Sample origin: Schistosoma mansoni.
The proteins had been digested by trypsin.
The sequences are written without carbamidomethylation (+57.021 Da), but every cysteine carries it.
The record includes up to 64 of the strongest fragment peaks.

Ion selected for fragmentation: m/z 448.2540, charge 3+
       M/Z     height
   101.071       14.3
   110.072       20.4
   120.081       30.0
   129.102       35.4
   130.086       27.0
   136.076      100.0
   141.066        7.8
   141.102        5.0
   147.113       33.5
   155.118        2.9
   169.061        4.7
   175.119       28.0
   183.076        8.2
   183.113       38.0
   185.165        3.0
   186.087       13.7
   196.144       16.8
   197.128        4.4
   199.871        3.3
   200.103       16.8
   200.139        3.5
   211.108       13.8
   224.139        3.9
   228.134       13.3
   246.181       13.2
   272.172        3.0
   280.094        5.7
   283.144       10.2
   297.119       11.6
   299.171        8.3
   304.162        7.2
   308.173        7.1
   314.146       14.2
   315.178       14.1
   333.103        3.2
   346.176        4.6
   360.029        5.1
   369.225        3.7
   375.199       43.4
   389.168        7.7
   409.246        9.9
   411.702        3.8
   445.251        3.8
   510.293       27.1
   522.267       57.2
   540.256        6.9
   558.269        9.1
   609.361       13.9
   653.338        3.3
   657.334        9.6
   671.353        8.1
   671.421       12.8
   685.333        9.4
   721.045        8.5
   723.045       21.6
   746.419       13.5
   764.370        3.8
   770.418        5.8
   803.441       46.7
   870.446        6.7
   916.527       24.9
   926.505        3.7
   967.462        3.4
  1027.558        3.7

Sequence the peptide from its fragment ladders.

Precursor record: m/z 448.2540 | charge 3+ | neutral mass 1341.740 Da.

y series | from C-terminus | start H2O + H+ (19.018):
y1 147.113: +128.095 = K
y2 246.181: +99.068 = V
y3 409.246: +163.065 = Y
y4 510.293: +101.047 = T
y5 609.361: +99.068 = V
y6 746.419: +137.058 = H
y7 803.441: +57.022 = G
y8 916.527: +113.086 = L/I
The last y ion falls 426.22 short of MH+, which corresponds to a stretch of undetermined residues

b ions read from the N-terminal end; the starting point is a proton (1.007):
b2 228.134: +227.127 = maybe A + R, or L/I + N, or Q + V; order not shown
b3 299.171: +71.037 = A

Between the cleavages of b 299.171 and y 916.527, by the precursor mass: 128.06 = Q

From these steps alone: <227.127>AQLGHVTYVK. Any L could be I.

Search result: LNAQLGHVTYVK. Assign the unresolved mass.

LN accounts for the 227.127 gap (calc. 227.127).
The whole peptide comes to 1341.740 Da, against 1341.740 measured.

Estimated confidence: high
Ions assigned: y1+ +K at 147.113 | y2+ +V at 246.181 | y3+ +Y at 409.246 | y4+ +T at 510.293 | y5+ +V at 609.361 | y6+ +H at 746.419 | y7+ +G at 803.441 | y8+ +L at 916.527 | b2+ +LN at 228.134 | b3+ +A at 299.171 | y1-H2O+ at 129.102 | y1-NH3+ at 130.086 | y9-NH3+ at 1027.558 | b2-NH3+ at 211.108 | a2+ at 200.139 | internal NA at 186.087 | internal AQ at 200.103 | internal LGH at 308.173 | internal NAQ at 314.146 | imm. Q at 101.071 | imm. H at 110.072 | imm. Y at 136.076